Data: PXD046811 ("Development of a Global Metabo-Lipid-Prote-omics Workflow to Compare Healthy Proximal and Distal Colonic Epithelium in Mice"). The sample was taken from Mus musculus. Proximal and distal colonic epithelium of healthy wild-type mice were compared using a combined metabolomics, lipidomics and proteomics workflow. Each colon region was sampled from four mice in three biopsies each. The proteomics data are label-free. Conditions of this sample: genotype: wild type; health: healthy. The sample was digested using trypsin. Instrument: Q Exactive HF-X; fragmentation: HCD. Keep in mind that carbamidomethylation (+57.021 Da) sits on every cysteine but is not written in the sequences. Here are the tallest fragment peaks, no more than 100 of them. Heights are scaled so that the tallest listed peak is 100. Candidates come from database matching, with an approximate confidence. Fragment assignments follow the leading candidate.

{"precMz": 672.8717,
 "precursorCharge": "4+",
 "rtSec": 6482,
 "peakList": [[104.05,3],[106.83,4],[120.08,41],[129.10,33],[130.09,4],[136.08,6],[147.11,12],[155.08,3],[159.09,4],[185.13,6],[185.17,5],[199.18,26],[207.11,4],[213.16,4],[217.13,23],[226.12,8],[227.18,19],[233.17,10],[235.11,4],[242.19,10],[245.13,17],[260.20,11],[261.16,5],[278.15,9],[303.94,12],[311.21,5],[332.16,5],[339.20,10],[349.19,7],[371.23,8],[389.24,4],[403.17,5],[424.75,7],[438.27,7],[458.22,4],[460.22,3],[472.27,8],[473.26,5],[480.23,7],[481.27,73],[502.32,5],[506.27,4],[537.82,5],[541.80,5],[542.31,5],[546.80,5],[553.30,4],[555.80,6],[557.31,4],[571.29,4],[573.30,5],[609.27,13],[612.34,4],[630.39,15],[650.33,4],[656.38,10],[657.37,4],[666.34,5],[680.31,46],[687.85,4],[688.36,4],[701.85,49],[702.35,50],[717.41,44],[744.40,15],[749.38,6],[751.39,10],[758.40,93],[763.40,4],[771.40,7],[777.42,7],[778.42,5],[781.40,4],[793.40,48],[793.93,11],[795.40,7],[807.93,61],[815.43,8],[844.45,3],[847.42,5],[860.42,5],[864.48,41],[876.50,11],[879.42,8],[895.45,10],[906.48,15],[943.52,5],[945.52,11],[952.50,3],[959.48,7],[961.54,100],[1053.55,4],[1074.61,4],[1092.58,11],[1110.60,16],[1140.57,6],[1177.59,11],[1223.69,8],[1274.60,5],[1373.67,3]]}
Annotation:
147.11  y(1) +K
260.20  y(2) +L
389.24  y(3) +E
502.32  y(4) +L
630.39  y(6) +GA
717.41  y(7) +S
864.48  y(8) +F
961.54  y(9) +P
481.27  y(9)++
1074.61  y(10) +I
537.82  y(10)++
242.19  b(2) +IK
371.23  b(3) +E
557.31  b(4) +W
656.38  b(5) +V
771.40  b(6) +D
1177.59  b(9) +KYD
666.34  b(11)++ +PG
701.85  b(12)++ +A
758.40  b(13)++ +L
807.93  b(14)++ +V
129.10  y(1)-H2O
130.09  y(1)-NH3
943.52  y(9)-H2O
472.27  y(9)-H2O++
155.08  PG internal
185.13  AL internal
185.17  LV-CO internal
207.11  FS-CO internal
213.16  LV internal
217.13  PF-CO internal
226.12  PGA internal
235.11  FS internal
245.13  PF internal
332.16  PFS internal
339.20  PGAL internal
438.27  PGALV internal
460.22  PFSGA internal
506.27  VDKY internal
573.30  PFSGAL internal
120.08  F immonium
136.08  Y immonium
159.09  W immonium
702.35  b(12)++ M+1
Assignment: IKEWVDKYDPGALVIPFSGALELK - 0.99
Mods: none | Monoisotopic mass: 2687.4574 Da | Precursor error: +0.1 ppm | Matched intensity: 63% | Backbone bonds with an ion: 18 of 23 | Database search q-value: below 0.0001 | Protein match: Obg-like ATPase 1 (Ola1, Q9CZ30) | Measured neutral mass: 2687.458 Da | Stretches of unproven order: I1-K2, K7-D9, P10-G11, G19-A20
Another precursor seems to contribute: LLVEHQGVSFLLAEMAMK/3 at m/z 672.69, with b(2) 227.18, y(2) 278.15, y(3) 349.19, y(4) 480.23, y(5) 609.27, y(6) 680.31, b(7) 777.42, y(7) 793.40, b(8) 876.50, y(8) 906.48, y(9) 1053.55, b(10) 1110.60, y(10) 1140.57, b(11) 1223.69